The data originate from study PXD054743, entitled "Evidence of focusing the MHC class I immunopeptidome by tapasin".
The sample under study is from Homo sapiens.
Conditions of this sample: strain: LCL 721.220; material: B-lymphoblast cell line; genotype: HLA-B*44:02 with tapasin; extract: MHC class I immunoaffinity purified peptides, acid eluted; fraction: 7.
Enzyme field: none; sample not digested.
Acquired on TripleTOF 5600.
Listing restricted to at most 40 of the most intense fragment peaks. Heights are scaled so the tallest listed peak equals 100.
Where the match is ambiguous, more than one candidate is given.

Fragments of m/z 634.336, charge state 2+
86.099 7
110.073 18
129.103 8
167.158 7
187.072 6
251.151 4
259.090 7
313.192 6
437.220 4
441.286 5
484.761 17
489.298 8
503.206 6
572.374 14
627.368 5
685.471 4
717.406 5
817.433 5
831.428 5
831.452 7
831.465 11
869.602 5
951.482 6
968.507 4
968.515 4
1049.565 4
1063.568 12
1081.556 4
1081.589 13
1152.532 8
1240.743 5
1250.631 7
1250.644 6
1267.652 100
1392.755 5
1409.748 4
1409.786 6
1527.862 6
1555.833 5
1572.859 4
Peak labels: 489.30 y3+ +RKW, 717.41 y5+ +LD, 831.45 y6+ +N, 968.51 y7+ +H, 484.76 y7++, 1081.59 y8+ +L, 187.07 b2+ +DA, 437.22 b4+ +LH, 1063.57 b9+, 951.48 y7-NH3+, 1267.65 prec+, 86.10 imm(L/I), 110.07 imm(H)
Top hit: DALHNLDRKW
How sure: very high, 99%
Modified residues: none
Chemical formula: C56H86N18O16
Theoretical neutral mass: 1266.6469 Da
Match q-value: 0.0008
Source protein: Serine/arginine-rich splicing factor 10 (SRSF10, O75494)
Observed mass: 1266.657 Da